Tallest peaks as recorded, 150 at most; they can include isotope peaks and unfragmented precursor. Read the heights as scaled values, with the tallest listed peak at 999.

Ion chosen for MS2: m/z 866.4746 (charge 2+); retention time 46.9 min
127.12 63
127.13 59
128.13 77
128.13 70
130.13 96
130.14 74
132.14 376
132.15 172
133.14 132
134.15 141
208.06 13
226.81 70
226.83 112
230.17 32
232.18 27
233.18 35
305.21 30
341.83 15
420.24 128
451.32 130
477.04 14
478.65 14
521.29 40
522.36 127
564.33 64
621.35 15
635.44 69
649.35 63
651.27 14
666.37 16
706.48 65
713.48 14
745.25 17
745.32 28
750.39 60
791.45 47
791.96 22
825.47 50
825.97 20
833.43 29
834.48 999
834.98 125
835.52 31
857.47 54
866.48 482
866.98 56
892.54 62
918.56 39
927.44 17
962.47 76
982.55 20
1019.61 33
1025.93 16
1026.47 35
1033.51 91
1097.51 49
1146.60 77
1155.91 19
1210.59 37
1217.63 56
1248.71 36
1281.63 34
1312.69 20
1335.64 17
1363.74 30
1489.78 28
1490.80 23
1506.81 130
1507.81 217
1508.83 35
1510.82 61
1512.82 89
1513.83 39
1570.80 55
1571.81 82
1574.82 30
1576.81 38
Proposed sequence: [TMTpro]-DTQTM[Oxidation]EALAK[TMTpro]
Probability: 99%
Alternatives: n/a
PTMs: a TMTpro tag on the N-terminus, oxidation on M5 and a TMTpro tag on K10
Monoisotopic mass: 1730.9370 Da
Precursor error: -1.3 ppm
Bond coverage: 9 of 9
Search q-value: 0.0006
Source protein: Acetyl-CoA acyltransferase (Bd1835, Q6MM13)
Residues: 257-266
Observed mass: 1730.935 Da
Order not fixed by the main ion series: none
Ion assignments: 127.12 is tag reporter, 127.13 is tag reporter, 128.13 is tag reporter, 128.13 is tag reporter, 130.13 is tag reporter, 130.14 is tag reporter, 132.14 is tag reporter, 132.15 is tag reporter, 133.14 is tag reporter, 134.15 is tag reporter, 305.21 is whole tag, 420.24 is b1+, 451.32 is y1+, 521.29 is b2+, 522.36 is y2+, 621.35 is a3+, 635.44 is y3+, 649.35 is b3+, 706.48 is y4+, 750.39 is b4+, 833.43 is b5-CH4SO+, 834.48 is parent-CH4SO++, 834.98 is parent-CH4SO++ isotope, 835.52 is y5+, 857.47 is parent-H2O++, 866.48 is parent++, 866.98 is parent++ isotope, 918.56 is y6-CH4SO+, 962.47 is b6-CH4SO+, 982.55 is y6+, 1019.61 is y7-CH4SO+, 1026.47 is b6+, 1033.51 is b7-CH4SO+, 1097.51 is b7+, 1146.60 is b8-CH4SO+, 1210.59 is b8+, 1217.63 is b9-CH4SO+, 1248.71 is y9-CH4SO+, 1281.63 is b9+

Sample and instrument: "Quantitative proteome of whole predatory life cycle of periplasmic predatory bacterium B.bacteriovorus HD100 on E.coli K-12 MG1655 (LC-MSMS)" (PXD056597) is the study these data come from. Organism of origin: Bdellovibrio bacteriovorus HD100. The peptides result from digestion with trypsin. Acquisition was done on Orbitrap Fusion Lumos.